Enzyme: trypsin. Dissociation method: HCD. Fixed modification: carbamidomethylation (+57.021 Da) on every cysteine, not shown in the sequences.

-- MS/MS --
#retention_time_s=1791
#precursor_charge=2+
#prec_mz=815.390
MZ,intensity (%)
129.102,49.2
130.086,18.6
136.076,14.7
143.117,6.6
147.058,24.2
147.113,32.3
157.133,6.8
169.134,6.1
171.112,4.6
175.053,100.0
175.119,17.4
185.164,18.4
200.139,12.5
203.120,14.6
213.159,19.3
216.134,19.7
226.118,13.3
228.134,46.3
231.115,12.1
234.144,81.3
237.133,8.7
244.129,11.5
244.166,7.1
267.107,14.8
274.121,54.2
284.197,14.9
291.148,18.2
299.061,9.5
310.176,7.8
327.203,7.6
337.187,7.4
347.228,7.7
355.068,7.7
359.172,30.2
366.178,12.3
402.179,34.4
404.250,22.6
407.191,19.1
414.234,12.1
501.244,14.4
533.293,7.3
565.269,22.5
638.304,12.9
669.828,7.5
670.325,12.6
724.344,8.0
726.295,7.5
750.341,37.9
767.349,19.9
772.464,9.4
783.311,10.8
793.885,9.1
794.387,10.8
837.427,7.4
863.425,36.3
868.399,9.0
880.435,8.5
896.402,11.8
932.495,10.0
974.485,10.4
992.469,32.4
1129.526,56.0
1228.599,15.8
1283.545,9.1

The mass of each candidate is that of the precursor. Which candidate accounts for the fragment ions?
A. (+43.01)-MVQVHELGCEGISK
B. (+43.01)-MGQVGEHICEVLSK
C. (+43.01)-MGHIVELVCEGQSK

A fits best. Series b and y, matched ions: 19 for A, 5 for B and 3 for C.

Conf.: 99%
Fragment annotation: y1-H2O (129.10), y1-NH3 (130.09), LG-CO internal (143.12), a1 (147.06), y1 (147.11), LG internal (171.11), b1 (175.05), VQ-CO internal (200.14), y2-H2O (216.13), VQ internal (228.13), y2 (234.14), VH internal (237.13), HE internal (267.11), b2 (274.12), VQV internal (327.20), y3 (347.23), VHE internal (366.18), b3 (402.18), y4 (404.25), b4 (501.24), y5 (533.29), y10++ (565.27), b5 (638.30), y12-H2O++ (669.83), y7 (750.34), b6 (767.35), y8 (863.43), b7 (880.44), y9 (992.47), y10 (1129.53), y11 (1228.60), b11 (1283.55)